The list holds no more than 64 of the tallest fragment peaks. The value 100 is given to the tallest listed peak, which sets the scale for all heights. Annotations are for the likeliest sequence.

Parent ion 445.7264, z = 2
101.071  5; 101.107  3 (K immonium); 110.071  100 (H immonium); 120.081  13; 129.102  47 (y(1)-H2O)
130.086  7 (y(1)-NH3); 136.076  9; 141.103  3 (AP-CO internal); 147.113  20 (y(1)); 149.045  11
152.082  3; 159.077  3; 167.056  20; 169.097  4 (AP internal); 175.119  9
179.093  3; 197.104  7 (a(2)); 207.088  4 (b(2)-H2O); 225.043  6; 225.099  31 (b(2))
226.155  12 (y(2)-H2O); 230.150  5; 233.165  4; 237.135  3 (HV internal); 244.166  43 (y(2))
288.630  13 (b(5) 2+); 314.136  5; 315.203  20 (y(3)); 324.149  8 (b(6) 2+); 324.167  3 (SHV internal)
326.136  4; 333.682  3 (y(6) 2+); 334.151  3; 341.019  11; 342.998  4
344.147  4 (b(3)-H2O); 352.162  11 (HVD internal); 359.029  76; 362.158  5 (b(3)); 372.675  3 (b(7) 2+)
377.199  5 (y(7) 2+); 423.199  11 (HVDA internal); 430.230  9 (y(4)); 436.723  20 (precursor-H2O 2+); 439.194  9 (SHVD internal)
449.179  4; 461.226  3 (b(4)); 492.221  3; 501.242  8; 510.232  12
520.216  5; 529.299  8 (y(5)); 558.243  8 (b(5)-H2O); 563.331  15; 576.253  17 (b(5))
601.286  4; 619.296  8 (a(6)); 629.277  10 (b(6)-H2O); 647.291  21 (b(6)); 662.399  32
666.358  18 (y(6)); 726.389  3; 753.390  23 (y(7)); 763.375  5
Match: HSHVDAPK - secure, 99%
Chemical formula: C38H59N13O12; Monoisotopic mass: 889.4406 Da; Error: -2.7 ppm; Intensity explained: 65%; Cleavages seen: 7 of 7; Source protein: Ceruloplasmin (Cp, Q61147); Location: 179-186; Protein's organism: Mus musculus; Neutral mass: 889.438 Da; Peptide ends: one end was not made by the enzyme; Residues the ladder does not order: none

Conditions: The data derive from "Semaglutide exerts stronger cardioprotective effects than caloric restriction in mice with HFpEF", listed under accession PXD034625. Species: Mus musculus. Recorded for this sample: material: blood plasma. Proteins were proteolysed with trypsin. The peptide ions were fragmented by HCD.